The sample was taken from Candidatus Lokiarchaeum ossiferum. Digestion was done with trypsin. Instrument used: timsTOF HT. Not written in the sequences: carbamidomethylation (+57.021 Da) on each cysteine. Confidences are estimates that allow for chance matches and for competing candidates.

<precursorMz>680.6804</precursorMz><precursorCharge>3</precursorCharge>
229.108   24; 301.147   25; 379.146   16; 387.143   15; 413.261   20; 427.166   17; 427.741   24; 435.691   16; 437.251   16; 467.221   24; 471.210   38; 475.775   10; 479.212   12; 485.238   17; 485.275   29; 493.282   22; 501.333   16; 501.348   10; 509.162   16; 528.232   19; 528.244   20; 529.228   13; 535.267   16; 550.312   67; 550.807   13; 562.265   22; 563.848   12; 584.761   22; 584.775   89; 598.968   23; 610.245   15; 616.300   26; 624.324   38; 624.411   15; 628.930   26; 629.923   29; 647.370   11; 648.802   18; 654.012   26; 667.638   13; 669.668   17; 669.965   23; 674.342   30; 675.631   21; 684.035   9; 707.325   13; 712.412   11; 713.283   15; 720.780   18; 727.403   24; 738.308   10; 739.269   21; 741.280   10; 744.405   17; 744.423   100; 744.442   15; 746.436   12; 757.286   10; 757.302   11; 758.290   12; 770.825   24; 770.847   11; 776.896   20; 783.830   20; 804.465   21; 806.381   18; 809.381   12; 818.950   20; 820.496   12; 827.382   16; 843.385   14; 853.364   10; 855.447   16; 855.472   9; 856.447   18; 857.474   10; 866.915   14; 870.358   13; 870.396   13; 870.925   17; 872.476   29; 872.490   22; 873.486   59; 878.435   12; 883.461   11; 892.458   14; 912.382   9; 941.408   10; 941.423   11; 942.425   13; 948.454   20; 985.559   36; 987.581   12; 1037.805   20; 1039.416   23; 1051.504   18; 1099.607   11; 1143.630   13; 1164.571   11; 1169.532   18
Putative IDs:
* EQM(ox)HSQLANLQQDLLQK: 0.90
Calculated mass: 2039.0106 Da
Bond coverage: 7 of 16
Precursor neutral mass: 2039.019 Da
Stretches of unproven order: E1-Q6, Q12-D13, L14-K17
Explained peaks: y6 = 744.423, b10++ = 584.775, y9++ = 550.312, b8++ = 471.210, y8 = 985.559, y7-H2O++ = 427.741, y6-NH3 = 727.403, y8++ = 493.282, y7 = 872.490, b6-H2O = 739.269, b9++ = 528.232, b7-CH4SO = 806.381, b11++ = 648.802, b6++ = 379.146, b7++ = 435.691, y4 = 501.333, y7-NH3 = 855.447, y9 = 1099.607, y15-NH3++ = 883.461, b7-NH3 = 853.364, b8 = 941.408, b6 = 757.286